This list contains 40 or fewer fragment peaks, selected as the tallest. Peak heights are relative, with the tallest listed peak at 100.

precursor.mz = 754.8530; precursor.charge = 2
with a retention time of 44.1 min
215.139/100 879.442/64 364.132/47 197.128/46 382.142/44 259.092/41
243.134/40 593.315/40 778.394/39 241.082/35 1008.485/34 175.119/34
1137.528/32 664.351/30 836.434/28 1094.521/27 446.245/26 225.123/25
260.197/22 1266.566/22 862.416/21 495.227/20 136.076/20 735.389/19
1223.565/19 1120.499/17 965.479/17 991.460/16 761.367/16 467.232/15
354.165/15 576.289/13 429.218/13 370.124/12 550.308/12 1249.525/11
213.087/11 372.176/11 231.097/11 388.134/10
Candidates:
#1 ELEEETNAFN(+0.98)RR - very likely, 85%
#2 ELEEETNAFNR(+0.98)R - long shot, 10%
The doubt is over which residue is modified.
Molecular formula: C62H97N19O25; Calculated mass: 1507.6903 Da; Error: +0.8 ppm; Share of listed intensity explained: 68%; Organism: Homo sapiens; Order not fixed by the main ion series: E1-L2, N10-R11
Peak annotations under the best match:
y1: 175.119
y3: 446.245
y4: 593.315
y5: 664.351
y6: 778.394
y7: 879.442
y8: 1008.485
y9: 1137.528
y10: 1266.566
b2: 243.134
b3: 372.176
y3-NH3: 429.218
y4-NH3: 576.289
y6-NH3: 761.367
y7-NH3: 862.416
y8-NH3: 991.460
y9-NH3: 1120.499
b2-H2O: 225.123
b3-H2O: 354.165
a2: 215.139
internal ET-H2O: 213.087
internal ET: 231.097
internal EE-H2O: 241.082
internal EE: 259.092
internal EEE-H2O: 370.124
internal EEE: 388.134

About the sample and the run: Species sampled: Homo sapiens. Sample conditions: clinical group: histologically normal; time: adult; material: spinal cord; extract: basic reversed-phase peptide fractionation; method: basic reversed-phase fractionation, LTQ Orbitrap Elite; fraction: 14. Proteolysis was carried out with trypsin. The method of fragmentation was HCD.